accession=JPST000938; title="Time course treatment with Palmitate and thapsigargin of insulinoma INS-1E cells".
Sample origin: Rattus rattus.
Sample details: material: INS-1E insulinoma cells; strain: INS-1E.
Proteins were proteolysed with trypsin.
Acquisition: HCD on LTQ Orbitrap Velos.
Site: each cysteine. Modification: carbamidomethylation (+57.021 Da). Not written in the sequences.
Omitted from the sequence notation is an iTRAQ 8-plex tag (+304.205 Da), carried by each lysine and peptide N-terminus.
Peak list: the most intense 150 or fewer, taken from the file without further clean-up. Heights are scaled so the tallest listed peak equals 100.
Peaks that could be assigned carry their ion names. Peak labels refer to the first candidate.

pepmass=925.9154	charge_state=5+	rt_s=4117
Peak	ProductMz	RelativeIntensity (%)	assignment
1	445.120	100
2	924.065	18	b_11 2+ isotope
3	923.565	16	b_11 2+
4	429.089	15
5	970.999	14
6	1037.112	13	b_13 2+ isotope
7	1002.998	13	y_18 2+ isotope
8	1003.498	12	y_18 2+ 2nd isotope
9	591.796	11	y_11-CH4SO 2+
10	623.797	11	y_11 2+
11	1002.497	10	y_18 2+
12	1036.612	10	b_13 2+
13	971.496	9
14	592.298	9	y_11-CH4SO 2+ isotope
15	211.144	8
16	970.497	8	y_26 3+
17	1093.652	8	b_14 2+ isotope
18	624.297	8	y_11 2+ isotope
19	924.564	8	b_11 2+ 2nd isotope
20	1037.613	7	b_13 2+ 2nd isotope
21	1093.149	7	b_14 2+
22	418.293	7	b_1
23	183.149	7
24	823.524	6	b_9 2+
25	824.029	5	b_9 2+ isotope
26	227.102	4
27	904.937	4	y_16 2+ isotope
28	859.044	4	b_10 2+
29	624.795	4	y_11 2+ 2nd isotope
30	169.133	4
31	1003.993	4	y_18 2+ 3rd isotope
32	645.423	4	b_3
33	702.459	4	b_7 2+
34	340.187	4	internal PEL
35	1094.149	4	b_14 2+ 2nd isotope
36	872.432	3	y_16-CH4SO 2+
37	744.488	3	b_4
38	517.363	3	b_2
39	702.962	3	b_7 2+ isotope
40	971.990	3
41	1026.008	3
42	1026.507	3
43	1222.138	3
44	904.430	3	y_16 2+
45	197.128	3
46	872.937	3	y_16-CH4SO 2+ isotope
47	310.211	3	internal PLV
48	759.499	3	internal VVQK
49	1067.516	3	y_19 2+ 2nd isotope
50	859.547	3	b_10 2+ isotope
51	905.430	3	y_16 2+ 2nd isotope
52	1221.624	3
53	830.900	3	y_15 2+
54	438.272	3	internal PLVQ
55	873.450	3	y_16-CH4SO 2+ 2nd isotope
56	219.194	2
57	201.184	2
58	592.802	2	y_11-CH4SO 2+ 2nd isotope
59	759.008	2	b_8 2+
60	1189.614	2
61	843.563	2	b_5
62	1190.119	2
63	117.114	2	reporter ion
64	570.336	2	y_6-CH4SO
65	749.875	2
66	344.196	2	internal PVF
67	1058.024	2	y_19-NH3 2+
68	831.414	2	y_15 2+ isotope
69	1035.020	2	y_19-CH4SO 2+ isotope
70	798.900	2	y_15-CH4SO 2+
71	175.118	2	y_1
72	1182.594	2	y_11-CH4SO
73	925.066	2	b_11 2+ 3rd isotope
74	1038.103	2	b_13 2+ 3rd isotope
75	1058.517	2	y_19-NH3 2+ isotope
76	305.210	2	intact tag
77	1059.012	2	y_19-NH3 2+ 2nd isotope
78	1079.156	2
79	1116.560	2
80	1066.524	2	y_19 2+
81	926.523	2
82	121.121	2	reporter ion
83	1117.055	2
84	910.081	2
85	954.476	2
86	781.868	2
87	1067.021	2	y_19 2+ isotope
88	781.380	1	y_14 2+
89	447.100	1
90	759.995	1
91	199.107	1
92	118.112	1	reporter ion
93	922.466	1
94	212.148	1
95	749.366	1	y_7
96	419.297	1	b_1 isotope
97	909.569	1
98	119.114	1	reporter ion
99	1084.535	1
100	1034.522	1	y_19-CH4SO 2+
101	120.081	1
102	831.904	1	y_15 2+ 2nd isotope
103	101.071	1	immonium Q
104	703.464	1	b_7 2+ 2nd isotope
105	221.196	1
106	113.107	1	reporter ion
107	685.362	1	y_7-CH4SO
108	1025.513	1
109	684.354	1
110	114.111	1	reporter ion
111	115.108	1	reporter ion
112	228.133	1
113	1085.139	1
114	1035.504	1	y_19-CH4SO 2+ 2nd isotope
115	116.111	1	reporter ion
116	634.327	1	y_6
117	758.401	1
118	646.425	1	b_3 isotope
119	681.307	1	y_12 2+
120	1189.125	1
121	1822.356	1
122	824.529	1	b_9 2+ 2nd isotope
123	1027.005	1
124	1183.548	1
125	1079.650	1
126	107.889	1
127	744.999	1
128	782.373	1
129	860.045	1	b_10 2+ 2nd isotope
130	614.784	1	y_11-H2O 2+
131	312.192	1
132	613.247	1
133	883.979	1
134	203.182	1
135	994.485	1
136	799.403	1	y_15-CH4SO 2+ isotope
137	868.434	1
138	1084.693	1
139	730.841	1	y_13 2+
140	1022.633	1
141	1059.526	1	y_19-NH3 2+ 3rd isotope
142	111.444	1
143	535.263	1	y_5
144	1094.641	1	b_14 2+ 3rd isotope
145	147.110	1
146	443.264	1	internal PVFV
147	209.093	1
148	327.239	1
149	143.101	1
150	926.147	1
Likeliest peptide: LVQVVQKLEAEPELPLVQPVFVTVDPERDDVAAM[Oxidation]AR
Est. probability: 99%
Chemical formula: C193[13C]14H342N52[15N]2O62S; Calculated monoisotopic mass: 4624.5400 Da; Error: +0.1 ppm; Share of listed intensity explained: 58%; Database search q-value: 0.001; Measured neutral mass: 4624.541 Da